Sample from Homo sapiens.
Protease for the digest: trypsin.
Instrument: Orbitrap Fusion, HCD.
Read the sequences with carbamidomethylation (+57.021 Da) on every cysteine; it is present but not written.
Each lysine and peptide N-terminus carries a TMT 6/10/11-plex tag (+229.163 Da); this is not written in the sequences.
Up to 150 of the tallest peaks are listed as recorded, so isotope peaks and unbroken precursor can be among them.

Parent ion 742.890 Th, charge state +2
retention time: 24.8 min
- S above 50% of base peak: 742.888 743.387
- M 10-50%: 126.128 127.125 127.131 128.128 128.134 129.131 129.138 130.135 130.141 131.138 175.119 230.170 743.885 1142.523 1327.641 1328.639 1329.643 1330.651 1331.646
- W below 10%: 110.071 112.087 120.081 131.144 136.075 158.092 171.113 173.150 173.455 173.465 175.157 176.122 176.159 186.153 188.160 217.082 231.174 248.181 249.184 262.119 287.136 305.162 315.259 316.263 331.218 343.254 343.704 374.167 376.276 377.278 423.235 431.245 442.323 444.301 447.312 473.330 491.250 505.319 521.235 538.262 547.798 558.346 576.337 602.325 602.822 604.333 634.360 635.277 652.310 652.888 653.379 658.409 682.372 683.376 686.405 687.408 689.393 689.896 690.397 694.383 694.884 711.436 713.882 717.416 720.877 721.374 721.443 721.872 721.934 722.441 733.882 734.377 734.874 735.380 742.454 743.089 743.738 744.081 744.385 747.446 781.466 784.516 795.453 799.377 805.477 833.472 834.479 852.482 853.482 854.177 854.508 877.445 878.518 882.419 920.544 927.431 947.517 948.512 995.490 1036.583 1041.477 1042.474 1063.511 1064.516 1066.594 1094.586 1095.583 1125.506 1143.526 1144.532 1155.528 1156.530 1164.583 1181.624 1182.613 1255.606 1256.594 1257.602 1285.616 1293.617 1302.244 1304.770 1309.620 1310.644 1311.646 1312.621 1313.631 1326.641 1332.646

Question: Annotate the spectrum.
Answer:
* 175.12 = y(1) +R
* 538.26 = y(4) +FSE
* 652.31 = y(5) +N
* 799.38 = y(6) +F
* 927.43 = y(7) +Q
* 1041.48 = y(8) +N
* 521.24 = y(8)++
* 1142.52 = y(9) +T
* 343.25 = b(1) +L
* 444.30 = b(2) +T
* 558.35 = b(3) +N
* 686.41 = b(4) +Q
* 833.47 = b(5) +F
* 947.52 = b(6) +N
* 1094.59 = b(7) +F
* 1181.62 = b(8) +S
* 1310.64 = b(9) +E
* 158.09 = y(1)-NH3
* 287.14 = y(2)-NH3
* 374.17 = y(3)-NH3
* 635.28 = y(5)-NH3
* 1125.51 = y(9)-NH3
* 1164.58 = b(8)-NH3
* 1293.62 = b(9)-NH3
* 315.26 = a(1)
* 658.41 = a(4)
* 805.48 = a(5)
* 1066.59 = a(7)
* 733.88 = p-H2O++
* 734.38 = p-NH3++
* 742.89 = p++
* 112.09 = imm R-NH3
* 120.08 = imm F
* 230.17 = intact tag
* 126.13 = tag reporter
* 127.13 = tag reporter
* 127.13 = tag reporter
* 128.13 = tag reporter
* 128.13 = tag reporter
* 129.13 = tag reporter
* 129.14 = tag reporter
* 130.14 = tag reporter
* 130.14 = tag reporter
* 131.14 = tag reporter
* 131.14 = tag reporter
* 176.12 = y(1) iso1
* 231.17 = intact tag iso1
* 316.26 = a(1) iso1
* 687.41 = b(4) iso1
* 734.87 = p-NH3++ iso1
* 735.38 = p-NH3++ iso2
* 743.39 = p++ iso1
* 743.89 = p++ iso2
* 744.39 = p++ iso3
* 834.48 = b(5) iso1
* 948.51 = b(6) iso1
* 1042.47 = y(8) iso1
* 1095.58 = b(7) iso1
* 1143.53 = y(9) iso1
* 1144.53 = y(9) iso2
* 1311.65 = b(9) iso1

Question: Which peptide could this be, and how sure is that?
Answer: LTNQFNFSER
Confidence: 99%
Probable co-eluting peptide: TCLICADTFR, 2+, precursor 743.37. Ions: y(3) 423.24, b(2) 491.25, b(3) 604.33, b(4) 717.42, b(5) 877.45, y(7) 882.42, b(7) 1063.51, y(9) 1155.53